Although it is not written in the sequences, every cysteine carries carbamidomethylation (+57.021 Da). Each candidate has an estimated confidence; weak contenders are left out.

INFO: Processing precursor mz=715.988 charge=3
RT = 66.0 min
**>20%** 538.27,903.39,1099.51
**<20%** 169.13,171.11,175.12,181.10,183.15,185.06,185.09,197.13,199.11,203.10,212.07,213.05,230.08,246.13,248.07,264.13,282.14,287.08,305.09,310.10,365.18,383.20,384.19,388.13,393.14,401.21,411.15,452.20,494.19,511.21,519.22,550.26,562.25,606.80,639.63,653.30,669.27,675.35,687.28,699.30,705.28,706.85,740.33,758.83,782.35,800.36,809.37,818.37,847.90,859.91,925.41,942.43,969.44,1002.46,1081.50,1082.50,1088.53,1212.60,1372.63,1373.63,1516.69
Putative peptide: DNPTTTGSCLPVYSDHPER
Match probability: 0.99
Mods: only the fixed ones; Formula: C89H136N26O34S; Monoisotopic mass: 2144.9433 Da; Matched intensity: 81%; Protein: SLC2A13 (MEDL_59135, A0A8S3UP25); Organism: Mytilus edulis; Observed mass: 2144.942 Da
Peak identities: [(169.13, "int. PV-CO"), (171.11, "int. PT-CO"), (175.12, "y1"), (181.10, "int. PT-H2O"), (185.09, "int. TT-H2O"), (197.13, "int. PV"), (199.11, "int. PT"), (203.10, "int. TT"), (212.07, "b2-H2O"), (213.05, "b2-NH3"), (230.08, "b2"), (248.07, "int. SC"), (287.08, "int. GSC-H2O"), (305.09, "int. GSC"), (310.10, "b3-NH3"), (384.19, "y3-NH3"), (401.21, "y3"), (411.15, "b4-NH3"), (452.20, "y7^2"), (511.21, "b5-H2O"), (538.27, "y4"), (550.26, "y9^2"), (562.25, "int. PVYSD"), (606.80, "y10^2"), (639.63, "y17^3"), (653.30, "y5"), (740.33, "y6"), (800.36, "y14-H2O^2"), (809.37, "y14^2"), (903.39, "y7"), (1002.46, "y8"), (1081.50, "y9-H2O"), (1082.50, "y9-NH3"), (1099.51, "y9"), (1212.60, "y10"), (1372.63, "y11"), (1373.63, "y11 isotope"), (1516.69, "y13")]

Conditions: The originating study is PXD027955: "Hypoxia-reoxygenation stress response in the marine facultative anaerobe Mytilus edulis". Organism: Mytilus edulis. Experimental condition: material: digestive gland mitochondria; extract: phosphoprotein enrichment; treatment: hypoxia-reoxygenation (10 min anoxia, 15 min reoxygenation). Peptides were produced with trypsin as the protease. Mass spectrometer used: Q Exactive.